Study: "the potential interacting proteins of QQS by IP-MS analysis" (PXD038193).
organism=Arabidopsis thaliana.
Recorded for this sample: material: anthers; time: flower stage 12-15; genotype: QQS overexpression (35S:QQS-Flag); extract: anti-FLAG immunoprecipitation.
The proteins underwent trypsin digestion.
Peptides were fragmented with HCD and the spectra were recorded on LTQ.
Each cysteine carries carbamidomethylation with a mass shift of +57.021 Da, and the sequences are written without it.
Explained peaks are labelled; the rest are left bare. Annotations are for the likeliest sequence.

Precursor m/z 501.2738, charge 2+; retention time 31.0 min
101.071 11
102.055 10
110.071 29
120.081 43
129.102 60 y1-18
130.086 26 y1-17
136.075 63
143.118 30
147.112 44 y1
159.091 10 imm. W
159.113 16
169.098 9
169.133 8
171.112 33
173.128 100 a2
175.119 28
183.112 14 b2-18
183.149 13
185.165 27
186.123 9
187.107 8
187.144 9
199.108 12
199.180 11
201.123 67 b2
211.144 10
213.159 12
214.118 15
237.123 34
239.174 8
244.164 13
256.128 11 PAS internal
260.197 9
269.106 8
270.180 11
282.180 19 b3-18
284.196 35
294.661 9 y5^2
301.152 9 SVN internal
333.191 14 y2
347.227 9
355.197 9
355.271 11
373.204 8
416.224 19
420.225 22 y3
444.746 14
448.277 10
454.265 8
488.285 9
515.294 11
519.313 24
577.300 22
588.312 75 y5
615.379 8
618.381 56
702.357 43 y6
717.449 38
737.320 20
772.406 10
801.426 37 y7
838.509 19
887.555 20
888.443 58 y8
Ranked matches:
- ISVNPASWK: 0.99
Calculated mass: 1000.5342 Da; Mass error: -1.1 ppm; Measured neutral mass: 1000.533 Da; Termini: one end was not made by the enzyme